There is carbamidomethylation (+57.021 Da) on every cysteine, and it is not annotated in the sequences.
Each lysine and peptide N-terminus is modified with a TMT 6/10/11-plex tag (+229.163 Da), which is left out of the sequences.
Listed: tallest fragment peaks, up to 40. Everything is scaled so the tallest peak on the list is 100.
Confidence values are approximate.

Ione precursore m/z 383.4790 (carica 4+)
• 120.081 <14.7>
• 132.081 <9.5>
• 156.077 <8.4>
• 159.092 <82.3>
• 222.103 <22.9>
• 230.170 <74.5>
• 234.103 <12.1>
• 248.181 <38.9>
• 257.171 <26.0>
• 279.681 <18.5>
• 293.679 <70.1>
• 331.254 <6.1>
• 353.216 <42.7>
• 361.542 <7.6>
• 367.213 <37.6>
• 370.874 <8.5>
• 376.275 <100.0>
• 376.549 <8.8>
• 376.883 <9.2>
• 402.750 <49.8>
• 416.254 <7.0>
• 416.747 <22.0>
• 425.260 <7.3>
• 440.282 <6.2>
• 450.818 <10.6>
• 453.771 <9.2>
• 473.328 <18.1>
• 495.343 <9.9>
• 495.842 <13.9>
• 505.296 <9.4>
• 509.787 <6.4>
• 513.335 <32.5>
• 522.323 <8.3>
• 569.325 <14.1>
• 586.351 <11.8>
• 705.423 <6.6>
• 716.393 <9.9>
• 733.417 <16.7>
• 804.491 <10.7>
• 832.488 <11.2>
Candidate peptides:
- RAEFVWHK: 99%
Modifications: only the fixed ones | Precursor error: -0.2 ppm | Protein: Sorting nexin-4 (SNX4, O95219) | Species: Homo sapiens | Order not shown by the fragments: R1-E3
Ion assignments:
y1 +K 376.275
y2 +H 513.335
y2²⁺ 257.171
b3 +RAE 586.351
b3²⁺ 293.679
b4 +F 733.417
b4²⁺ 367.213
b5 +V 832.488
b5²⁺ 416.747
b6²⁺ +W 509.787
b2-NH3 440.282
b3-NH3 569.325
b4-NH3 716.393
a4 705.423
a5 804.491
Imm-F 120.081
Imm-W 159.092
whole tag 230.170

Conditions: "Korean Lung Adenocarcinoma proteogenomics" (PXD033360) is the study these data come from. Source species: Homo sapiens. Experimental condition: material: lung tissue; clinical group: never-smoker lung adenocarcinoma without EGFR or ALK alteration; extract: tryptic peptides, high-pH reversed-phase fraction, global proteome; fraction: 16. Peptides were generated by digestion with trypsin. Precursors were fragmented using HCD; instrument: Q Exactive.